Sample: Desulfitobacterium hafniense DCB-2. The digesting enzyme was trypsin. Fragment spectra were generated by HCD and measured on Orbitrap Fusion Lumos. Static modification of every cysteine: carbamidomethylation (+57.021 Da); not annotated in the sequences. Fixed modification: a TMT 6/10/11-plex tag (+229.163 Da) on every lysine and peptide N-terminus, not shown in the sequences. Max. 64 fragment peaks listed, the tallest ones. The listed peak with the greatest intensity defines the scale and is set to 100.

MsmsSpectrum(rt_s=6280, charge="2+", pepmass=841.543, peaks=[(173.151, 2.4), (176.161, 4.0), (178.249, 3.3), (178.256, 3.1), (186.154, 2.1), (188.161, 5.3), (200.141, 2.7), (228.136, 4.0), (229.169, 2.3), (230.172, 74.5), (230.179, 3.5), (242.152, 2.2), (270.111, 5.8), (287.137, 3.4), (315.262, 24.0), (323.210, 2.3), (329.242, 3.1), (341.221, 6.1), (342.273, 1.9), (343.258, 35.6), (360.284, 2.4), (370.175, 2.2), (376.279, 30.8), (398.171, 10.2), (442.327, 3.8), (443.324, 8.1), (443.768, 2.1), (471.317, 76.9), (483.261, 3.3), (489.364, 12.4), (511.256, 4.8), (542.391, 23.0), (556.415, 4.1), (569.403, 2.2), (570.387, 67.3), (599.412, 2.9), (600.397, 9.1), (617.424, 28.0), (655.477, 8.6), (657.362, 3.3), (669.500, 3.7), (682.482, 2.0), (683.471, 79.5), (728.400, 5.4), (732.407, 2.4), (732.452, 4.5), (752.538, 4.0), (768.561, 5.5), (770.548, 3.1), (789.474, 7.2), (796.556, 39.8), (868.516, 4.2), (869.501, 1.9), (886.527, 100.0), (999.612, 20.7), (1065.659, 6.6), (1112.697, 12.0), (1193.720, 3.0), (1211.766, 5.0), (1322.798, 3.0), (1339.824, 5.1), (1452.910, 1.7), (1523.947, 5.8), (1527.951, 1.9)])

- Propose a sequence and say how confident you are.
  1. IQVLLPGDQLK	99%

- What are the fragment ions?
  886.527 = y6 | 683.471 = b4 | 471.317 = b2 | 230.172 = whole tag | 570.387 = b3 | 796.556 = b5 | 343.258 = b1 | 376.279 = y1 | 617.424 = y3 | 315.262 = a1 | 542.391 = a3 | 999.612 = y7 | 489.364 = y2 | 1112.697 = y8 | 398.171 = internal PGDQ | 600.397 = y3-NH3 | 655.477 = a4 | 443.324 = a2 | 789.474 = y5 | 1065.659 = b8 | 341.221 = internal QVL | 270.111 = internal PGD | 768.561 = a5 | 1339.824 = y10 | 1211.766 = y9 | 511.256 = internal PGDQL | 732.452 = y4 | 868.516 = y6-H2O | 228.136 = internal QV | 1193.720 = b9 | 1322.798 = y10-NH3 | 599.412 = y3-H2O | 200.141 = internal QV-CO | 242.152 = internal QL | 443.768 = y6 2+ | 869.501 = y6-NH3

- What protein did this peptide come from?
  Protein-arginine kinase (mcsB, B8G1T2), residues 124 to 134.